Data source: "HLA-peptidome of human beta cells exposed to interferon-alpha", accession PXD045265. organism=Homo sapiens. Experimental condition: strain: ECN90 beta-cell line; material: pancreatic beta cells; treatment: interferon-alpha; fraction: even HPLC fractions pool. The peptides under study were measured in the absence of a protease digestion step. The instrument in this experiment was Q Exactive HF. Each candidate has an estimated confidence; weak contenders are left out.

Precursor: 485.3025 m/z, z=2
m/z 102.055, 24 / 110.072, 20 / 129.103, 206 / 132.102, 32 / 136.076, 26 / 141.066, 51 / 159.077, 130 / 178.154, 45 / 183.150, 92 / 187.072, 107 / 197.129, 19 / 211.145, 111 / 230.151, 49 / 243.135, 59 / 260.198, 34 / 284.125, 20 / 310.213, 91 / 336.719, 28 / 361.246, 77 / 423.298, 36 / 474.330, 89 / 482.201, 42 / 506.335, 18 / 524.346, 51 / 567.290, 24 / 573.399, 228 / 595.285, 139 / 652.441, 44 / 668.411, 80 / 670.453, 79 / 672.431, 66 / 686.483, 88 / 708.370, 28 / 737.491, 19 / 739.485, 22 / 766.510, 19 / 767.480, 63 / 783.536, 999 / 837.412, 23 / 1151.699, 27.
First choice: GEPLVITKI
Probability correct: 99%
Modifications: none | Calculated monoisotopic mass: 968.5906 Da | Intensity explained: 68% | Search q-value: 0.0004 | Source protein: Protein Shroom2 (SHROOM2, Q13796) | Taxon: Homo sapiens | Order not fixed by the main ion series: G1-E2
Assignments: 102.055: imm. E | 132.102: y1 | 159.077: a2 | 183.150: internal-PL-CO | 187.072: b2 | 211.145: internal-PL | 230.151: internal-TK | 260.198: y2 | 284.125: b3 | 310.213: internal-PLV | 361.246: y3 | 423.298: internal-PLVI | 474.330: y4 | 524.346: internal-PLVIT | 573.399: y5 | 652.441: internal-PLVITK | 686.483: y6 | 766.510: y7-NH3 | 783.536: y7